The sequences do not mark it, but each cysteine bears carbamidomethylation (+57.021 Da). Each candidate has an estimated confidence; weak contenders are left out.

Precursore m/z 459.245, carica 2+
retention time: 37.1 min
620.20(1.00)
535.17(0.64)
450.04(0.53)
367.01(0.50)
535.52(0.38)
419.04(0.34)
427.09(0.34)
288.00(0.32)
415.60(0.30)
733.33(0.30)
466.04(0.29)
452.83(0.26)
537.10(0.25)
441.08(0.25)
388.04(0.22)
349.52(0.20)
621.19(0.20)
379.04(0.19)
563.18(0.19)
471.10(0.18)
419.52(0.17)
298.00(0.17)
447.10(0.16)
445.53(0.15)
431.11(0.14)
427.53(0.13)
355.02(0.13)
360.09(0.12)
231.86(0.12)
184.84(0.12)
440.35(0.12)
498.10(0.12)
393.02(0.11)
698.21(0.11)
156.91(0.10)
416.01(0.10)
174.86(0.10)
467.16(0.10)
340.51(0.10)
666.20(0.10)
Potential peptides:
1. SPIGLQM(ox)R, probability 98%
PTMs: oxidation on M7
Molecular formula: C38H68N12O12S
Share of listed intensity explained: 31%
Backbone bonds with an ion: 4 of 7
Order not shown by the fragments: L5-R8
Annotation:
m/z 563.18: y4
m/z 620.20: y5
m/z 733.33: y6
m/z 367.01: y6(2+)
m/z 415.60: y7(2+)
m/z 298.00: b3
m/z 355.02: b4
m/z 156.91: a2
m/z 621.19: y5+i

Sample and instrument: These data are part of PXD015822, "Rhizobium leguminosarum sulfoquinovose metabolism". This sample is of Rhizobium cf. leguminosarum origin. enzyme=trypsin. Instrument: LTQ Orbitrap Elite (fragmentation by CID). The fragment scans are low resolution (about ±0.5 m/z).